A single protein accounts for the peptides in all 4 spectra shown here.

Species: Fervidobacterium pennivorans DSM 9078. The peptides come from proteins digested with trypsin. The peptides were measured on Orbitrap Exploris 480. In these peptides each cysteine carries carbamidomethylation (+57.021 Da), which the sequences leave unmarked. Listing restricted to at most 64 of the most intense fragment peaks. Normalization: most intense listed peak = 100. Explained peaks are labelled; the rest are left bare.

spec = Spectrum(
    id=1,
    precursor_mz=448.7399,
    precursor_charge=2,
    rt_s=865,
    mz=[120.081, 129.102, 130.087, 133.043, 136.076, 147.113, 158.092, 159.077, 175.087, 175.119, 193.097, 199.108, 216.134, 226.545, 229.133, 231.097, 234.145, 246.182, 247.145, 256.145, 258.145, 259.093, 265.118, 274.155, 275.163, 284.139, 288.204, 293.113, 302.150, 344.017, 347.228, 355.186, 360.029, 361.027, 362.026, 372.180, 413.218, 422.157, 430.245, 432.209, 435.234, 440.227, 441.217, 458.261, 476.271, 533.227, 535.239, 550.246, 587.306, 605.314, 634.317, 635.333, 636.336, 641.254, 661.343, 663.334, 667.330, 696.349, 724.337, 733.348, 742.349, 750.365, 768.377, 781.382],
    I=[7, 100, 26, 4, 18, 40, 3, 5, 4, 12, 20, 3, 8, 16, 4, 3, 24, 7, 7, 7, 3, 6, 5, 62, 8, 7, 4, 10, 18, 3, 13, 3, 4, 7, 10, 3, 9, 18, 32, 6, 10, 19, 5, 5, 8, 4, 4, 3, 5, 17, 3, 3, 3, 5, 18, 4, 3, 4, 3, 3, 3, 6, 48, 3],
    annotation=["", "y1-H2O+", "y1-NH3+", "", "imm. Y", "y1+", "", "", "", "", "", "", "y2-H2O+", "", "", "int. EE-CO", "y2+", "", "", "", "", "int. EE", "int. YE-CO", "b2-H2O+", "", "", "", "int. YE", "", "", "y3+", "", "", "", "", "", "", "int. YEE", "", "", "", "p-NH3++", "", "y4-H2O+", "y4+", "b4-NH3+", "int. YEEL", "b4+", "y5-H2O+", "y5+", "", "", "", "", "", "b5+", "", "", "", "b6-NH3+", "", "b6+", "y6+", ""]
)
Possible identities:
* KYEELSK | almost certain

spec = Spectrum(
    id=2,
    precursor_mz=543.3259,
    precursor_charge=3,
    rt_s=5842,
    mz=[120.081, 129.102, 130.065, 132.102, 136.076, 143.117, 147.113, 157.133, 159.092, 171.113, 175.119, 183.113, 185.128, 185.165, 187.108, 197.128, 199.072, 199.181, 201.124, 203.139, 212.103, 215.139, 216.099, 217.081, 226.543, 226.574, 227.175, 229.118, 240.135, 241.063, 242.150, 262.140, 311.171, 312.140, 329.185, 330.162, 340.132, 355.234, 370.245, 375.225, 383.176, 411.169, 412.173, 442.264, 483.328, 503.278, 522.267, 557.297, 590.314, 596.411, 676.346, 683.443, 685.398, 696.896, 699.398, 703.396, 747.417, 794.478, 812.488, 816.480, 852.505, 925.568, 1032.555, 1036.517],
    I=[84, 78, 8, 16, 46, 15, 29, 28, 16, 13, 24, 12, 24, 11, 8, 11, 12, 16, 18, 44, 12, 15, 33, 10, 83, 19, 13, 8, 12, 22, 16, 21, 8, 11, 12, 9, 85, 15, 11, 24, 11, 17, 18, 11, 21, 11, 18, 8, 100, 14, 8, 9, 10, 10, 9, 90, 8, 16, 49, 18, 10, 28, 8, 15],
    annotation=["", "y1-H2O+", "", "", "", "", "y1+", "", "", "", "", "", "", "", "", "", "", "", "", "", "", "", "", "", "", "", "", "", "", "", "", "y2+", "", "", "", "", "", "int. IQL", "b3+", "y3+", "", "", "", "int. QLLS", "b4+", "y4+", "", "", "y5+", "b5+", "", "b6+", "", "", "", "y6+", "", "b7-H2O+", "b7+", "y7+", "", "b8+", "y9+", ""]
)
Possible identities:
* KIQLLSEILSQLDK | almost certain

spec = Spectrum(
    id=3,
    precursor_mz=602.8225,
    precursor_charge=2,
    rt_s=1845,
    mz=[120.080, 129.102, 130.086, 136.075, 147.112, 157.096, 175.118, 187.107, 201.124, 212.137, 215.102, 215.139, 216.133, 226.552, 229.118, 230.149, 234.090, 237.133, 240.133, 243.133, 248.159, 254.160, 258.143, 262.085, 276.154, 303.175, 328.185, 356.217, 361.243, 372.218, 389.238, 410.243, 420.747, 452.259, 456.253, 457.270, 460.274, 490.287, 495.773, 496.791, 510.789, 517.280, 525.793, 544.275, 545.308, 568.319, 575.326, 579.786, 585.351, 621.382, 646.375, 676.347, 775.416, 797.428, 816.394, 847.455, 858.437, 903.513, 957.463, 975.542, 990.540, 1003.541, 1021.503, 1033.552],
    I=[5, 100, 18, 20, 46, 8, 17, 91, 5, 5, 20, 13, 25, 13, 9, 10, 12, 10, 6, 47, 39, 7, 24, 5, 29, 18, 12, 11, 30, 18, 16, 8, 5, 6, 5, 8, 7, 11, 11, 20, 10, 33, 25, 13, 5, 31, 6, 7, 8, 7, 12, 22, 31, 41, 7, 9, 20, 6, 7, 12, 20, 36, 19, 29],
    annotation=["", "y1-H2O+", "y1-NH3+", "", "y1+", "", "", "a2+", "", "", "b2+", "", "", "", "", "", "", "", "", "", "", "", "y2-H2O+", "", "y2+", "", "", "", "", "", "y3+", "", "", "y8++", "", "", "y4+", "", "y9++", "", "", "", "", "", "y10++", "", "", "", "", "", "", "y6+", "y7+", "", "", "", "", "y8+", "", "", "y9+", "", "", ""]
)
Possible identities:
* DVSKVSEALEK | almost certain

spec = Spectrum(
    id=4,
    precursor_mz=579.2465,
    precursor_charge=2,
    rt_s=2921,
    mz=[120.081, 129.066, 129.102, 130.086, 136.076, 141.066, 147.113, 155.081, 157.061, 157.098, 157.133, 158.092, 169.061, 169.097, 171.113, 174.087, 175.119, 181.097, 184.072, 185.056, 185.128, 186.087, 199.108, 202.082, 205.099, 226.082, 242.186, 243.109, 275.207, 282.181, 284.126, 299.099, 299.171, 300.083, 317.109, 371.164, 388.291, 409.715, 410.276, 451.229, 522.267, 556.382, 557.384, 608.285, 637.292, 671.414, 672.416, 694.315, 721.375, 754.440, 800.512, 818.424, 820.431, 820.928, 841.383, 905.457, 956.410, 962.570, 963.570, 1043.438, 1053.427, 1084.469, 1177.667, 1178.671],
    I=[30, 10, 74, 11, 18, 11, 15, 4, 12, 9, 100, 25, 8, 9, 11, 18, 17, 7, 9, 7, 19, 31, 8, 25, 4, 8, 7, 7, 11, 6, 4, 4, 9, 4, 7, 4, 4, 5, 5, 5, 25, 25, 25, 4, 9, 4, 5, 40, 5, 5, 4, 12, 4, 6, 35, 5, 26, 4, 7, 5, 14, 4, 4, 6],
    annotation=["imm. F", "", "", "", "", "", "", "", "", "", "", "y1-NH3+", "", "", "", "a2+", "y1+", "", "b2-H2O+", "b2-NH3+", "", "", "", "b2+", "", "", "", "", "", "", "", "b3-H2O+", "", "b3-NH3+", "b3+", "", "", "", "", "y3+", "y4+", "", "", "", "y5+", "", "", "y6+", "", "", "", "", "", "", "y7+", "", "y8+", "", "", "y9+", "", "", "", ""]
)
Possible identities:
* NSDFGDAFER | almost certain

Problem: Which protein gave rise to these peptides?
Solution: Tetratricopeptide repeat protein (Ferpe_1284, H9UCX1).

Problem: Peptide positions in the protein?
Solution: NSDFGDAFER (5-14), DVSKVSEALEK (88-98), KIQLLSEILSQLDK (144-157), KYEELSK (230-236).

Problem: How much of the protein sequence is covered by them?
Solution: 42 of 697 residues covered (6%).